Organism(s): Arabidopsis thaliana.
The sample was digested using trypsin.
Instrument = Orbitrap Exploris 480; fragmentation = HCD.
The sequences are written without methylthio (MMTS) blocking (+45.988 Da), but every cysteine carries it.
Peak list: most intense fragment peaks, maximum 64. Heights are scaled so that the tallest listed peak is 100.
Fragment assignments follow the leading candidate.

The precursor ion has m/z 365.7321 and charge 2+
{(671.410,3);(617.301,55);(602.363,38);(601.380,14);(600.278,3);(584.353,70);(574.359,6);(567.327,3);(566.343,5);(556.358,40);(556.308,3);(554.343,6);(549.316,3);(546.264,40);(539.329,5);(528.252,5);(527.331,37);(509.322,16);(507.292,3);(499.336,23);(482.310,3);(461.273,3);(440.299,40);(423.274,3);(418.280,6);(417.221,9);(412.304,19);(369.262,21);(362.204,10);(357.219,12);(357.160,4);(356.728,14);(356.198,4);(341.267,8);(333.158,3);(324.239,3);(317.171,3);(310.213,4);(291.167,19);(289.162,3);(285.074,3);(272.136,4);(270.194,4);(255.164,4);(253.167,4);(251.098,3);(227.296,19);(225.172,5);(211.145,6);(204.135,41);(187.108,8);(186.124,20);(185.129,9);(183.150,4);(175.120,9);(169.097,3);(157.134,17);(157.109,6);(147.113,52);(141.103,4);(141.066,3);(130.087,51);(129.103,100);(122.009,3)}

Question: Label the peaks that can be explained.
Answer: 147.11 (y1) | 204.14 (y2) | 291.17 (y3) | 362.20 (y4) | 461.27 (y5) | 574.36 (y6) | 270.19 (b2) | 369.26 (b3) | 440.30 (b4) | 527.33 (b5) | 584.35 (b6) | 129.10 (y1-H2O) | 130.09 (y1-NH3) | 186.12 (y2-H2O) | 187.11 (y2-NH3) | 253.17 (b2-NH3) | 423.27 (b4-NH3) | 509.32 (b5-H2O) | 255.16 (b5-H2O(2+)) | 566.34 (b6-H2O) | 567.33 (b6-NH3) | 341.27 (a3) | 412.30 (a4) | 499.34 (a5) | 556.36 (a6) | 356.73 (precursor-H2O(2+)) | 357.22 (precursor-NH3(2+))

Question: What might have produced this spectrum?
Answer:
1) RLVASGK (firm, 99%)

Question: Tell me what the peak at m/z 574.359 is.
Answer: m/z 574.359: y6, the last 6 residues (LVASGK), charge 1+.